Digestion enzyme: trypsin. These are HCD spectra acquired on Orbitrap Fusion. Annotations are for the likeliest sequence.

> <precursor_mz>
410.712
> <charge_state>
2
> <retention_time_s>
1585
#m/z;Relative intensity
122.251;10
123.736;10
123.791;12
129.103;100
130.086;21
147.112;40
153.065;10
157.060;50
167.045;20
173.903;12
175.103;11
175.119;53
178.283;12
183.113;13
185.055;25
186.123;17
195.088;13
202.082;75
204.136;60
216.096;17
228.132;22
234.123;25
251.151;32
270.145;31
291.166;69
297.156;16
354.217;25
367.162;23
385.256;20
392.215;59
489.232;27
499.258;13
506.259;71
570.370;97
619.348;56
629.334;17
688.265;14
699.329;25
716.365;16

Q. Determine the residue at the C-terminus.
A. Residue: lysine (K).

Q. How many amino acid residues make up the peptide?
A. 8 residues.

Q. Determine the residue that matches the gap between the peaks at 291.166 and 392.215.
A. The spacing comes out at 101.049. That corresponds to threonine (T), residue mass 101.048.

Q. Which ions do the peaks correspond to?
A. y1-H2O = 129.103; y1-NH3 = 130.086; y1 = 147.112; b2-NH3 = 185.055; y2-H2O = 186.123; b2 = 202.082; y2 = 204.136; int(NT) = 216.096; y3 = 291.166; b3-H2O = 297.156; y4 = 392.215; y5-NH3 = 489.232; y5 = 506.259; y6 = 619.348; y7-NH3 = 716.365

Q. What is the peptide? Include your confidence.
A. SNLNTSGK - 99%

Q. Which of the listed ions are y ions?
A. y1, y2, y3, y4, y5 and y6.